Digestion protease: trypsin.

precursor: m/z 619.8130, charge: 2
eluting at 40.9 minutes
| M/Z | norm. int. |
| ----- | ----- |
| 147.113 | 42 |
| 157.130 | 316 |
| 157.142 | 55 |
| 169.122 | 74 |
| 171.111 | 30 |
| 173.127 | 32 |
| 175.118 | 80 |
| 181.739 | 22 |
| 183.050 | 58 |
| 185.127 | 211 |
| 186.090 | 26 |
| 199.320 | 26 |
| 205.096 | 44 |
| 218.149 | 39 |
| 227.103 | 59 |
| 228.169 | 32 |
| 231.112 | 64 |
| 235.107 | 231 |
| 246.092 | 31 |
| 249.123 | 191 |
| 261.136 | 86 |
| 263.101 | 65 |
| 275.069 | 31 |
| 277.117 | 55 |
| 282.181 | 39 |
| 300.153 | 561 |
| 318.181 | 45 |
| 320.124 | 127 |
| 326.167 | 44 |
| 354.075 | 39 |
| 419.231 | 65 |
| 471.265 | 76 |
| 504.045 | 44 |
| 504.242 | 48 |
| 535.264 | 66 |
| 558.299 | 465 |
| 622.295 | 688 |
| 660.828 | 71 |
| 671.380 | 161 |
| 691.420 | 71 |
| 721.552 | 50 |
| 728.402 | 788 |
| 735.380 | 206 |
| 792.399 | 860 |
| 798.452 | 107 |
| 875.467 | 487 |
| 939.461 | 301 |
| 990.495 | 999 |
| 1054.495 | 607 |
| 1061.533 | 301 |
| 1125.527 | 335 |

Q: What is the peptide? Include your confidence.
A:
#1 IADFGLSNVM(ox)R	99%

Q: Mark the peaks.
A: 990.495: y9-CH4SO, 792.399: y7, 728.402: y7-CH4SO, 622.295: y5, 1054.495: y9, 300.153: b3, 875.467: y8-CH4SO, 558.299: y5-CH4SO, 1125.527: y10, 157.130: a2, 939.461: y8, 1061.533: y10-CH4SO, 235.107: int. DF-CO, 185.127: b2, 735.380: y6, 671.380: y6-CH4SO, 320.124: int. DFG, 175.118: y1, 471.265: y4-CH4SO, 535.264: y4, 263.101: int. DF, 504.242: b5, 318.181: int. FGL, 205.096: int. FG, 171.111: int. GL

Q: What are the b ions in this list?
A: b2, b3 and b5.

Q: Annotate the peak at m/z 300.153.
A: m/z 300.153: b3, the first 3 residues (IAD), charge 1+.